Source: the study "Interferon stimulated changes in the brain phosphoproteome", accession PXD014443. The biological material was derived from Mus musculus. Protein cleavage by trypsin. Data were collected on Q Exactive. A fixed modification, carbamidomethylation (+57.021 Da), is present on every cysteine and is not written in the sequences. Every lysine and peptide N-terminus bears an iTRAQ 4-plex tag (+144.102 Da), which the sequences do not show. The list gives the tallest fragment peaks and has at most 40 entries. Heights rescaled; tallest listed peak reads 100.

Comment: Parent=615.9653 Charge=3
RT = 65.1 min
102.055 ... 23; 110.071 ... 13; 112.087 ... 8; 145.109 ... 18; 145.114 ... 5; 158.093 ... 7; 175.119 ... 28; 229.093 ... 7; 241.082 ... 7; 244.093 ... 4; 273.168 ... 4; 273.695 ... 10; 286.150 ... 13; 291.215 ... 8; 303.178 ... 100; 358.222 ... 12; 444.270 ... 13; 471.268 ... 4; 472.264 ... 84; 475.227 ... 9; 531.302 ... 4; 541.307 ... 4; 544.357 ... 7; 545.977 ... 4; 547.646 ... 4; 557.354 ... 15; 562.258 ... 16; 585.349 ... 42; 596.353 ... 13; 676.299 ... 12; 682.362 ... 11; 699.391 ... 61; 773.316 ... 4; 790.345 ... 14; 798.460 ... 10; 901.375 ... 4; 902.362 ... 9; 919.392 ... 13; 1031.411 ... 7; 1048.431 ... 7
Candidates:
- VNNLNVEENNSGDQR: 0.99
Modifications: only the fixed ones
Monoisotopic mass: 1844.8735 Da
Mass error: +0.3 ppm
Explained intensity: 86%
From protein: Melanoma-associated antigen D1 (Maged1, Q9QYH6)
Protein positions: 247-261
Protein's organism: Mus musculus
Observed mass: 1844.874 Da
Peak assignments:
102.055 ... 23 = Imm-E; 110.071 ... 13 = ?; 112.087 ... 8 = Imm-R-NH3; 145.109 ... 18 = intact tag; 145.114 ... 5 = ?; 158.093 ... 7 = y1-NH3; 175.119 ... 28 = y1; 229.093 ... 7 = internal-NN; 241.082 ... 7 = ?; 244.093 ... 4 = internal-EN; 273.168 ... 4 = ?; 273.695 ... 10 = ?; 286.150 ... 13 = y2-NH3; 291.215 ... 8 = ?; 303.178 ... 100 = y2; 358.222 ... 12 = b2; 444.270 ... 13 = a3; 471.268 ... 4 = ?; 472.264 ... 84 = b3; 475.227 ... 9 = y4; 531.302 ... 4 = ?; 541.307 ... 4 = ?; 544.357 ... 7 = ?; 545.977 ... 4 = ?; 547.646 ... 4 = ?; 557.354 ... 15 = a4; 562.258 ... 16 = y5; 585.349 ... 42 = b4; 596.353 ... 13 = ?; 676.299 ... 12 = y6; 682.362 ... 11 = b5-NH3; 699.391 ... 61 = b5; 773.316 ... 4 = y7-NH3; 790.345 ... 14 = y7; 798.460 ... 10 = b6; 901.375 ... 4 = y8-H2O; 902.362 ... 9 = y8-NH3; 919.392 ... 13 = y8; 1031.411 ... 7 = y9-NH3; 1048.431 ... 7 = y9